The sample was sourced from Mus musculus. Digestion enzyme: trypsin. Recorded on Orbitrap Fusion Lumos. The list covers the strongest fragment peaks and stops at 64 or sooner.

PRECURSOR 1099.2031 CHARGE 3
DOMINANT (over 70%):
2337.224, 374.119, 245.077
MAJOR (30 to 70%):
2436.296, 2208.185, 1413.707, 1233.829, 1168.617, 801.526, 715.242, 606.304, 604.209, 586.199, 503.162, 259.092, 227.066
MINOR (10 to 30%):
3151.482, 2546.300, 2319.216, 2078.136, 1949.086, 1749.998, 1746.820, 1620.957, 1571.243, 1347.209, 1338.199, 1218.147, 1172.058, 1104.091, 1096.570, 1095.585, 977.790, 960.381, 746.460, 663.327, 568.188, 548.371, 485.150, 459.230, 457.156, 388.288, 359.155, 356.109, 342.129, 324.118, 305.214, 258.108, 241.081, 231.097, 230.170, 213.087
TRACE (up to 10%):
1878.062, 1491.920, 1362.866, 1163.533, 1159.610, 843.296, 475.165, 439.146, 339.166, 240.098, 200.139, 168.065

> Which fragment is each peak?
548.371 -> y2; 801.526 -> y4; 1233.829 -> y5; 1362.866 -> y6; 1491.920 -> y7; 746.460 -> y7++; 1620.957 -> y8; 1749.998 -> y9; 1878.062 -> y10; 1949.086 -> y11; 2078.136 -> y12; 1104.091 -> y13++; 1168.617 -> y14++; 1218.147 -> y15++; 245.077 -> b2; 374.119 -> b3; 503.162 -> b4; 604.209 -> b5; 960.381 -> b8; 1095.585 -> y13-NH3++; 1159.610 -> y14-H2O++; 2546.300 -> y16-NH3; 227.066 -> b2-H2O; 356.109 -> b3-H2O; 485.150 -> b4-H2O; 586.199 -> b5-H2O; 715.242 -> b6-H2O; 843.296 -> b7-H2O; 475.165 -> a4; 213.087 -> int ET-H2O; 231.097 -> int ET; 240.098 -> int EQ-H2O; 241.081 -> int EE-H2O; 258.108 -> int EQ; 259.092 -> int EE; 359.155 -> int TEQ; 305.214 -> whole tag

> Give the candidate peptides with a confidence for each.
[Acetyl]-SDEETEQVEEEAQEEEEK[TMTpro]PRPK[TMTpro]
Confidence in the match: 0.99
Close rivals: none

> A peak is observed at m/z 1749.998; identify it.
m/z 1749.998 = y9; the last 9 residues (EEEEKPRPK), charge 1+.